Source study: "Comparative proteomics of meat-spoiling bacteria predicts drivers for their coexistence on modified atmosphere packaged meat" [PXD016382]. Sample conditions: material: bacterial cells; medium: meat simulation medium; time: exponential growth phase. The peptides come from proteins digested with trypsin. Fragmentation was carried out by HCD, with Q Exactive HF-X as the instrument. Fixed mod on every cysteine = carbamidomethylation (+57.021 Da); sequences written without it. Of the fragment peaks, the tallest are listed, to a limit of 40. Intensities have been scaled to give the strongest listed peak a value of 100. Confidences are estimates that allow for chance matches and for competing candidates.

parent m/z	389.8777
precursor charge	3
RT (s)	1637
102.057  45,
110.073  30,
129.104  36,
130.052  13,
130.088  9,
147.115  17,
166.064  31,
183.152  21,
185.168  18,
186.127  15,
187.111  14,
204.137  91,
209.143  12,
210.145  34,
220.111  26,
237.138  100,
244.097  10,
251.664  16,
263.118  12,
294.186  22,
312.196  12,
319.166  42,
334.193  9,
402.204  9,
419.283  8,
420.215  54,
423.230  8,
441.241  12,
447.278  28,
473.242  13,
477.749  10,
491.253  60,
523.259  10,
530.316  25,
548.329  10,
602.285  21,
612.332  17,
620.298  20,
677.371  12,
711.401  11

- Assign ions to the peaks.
  y1 +K = 147.115, y2 +G = 204.137, y3 +D = 319.166, y4 +T = 420.215, y5 +A = 491.253, y6 +E = 620.298, b2 +VH = 237.138, b3 +P = 334.193, b4 +L = 447.278, b5 +T = 548.329, b6 +E = 677.371, y1-H2O = 129.104, y1-NH3 = 130.088, y2-H2O = 186.127, y2-NH3 = 187.111, y4-H2O = 402.204, y5-H2O = 473.242, y6-H2O = 602.285, b5-H2O = 530.316, a2 = 209.143, a4 = 419.283, int(PLT-H2O) = 294.186, int(PLT) = 312.196, int(PLTE) = 441.241, Imm-E = 102.057, Imm-H = 110.073

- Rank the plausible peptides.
  #1 VHPLTEATDGK, 0.99

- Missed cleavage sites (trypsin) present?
  Missed sites: 0.

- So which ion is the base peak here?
  m/z 237.138 is b2: the first 2 residues (VH), charge 1+.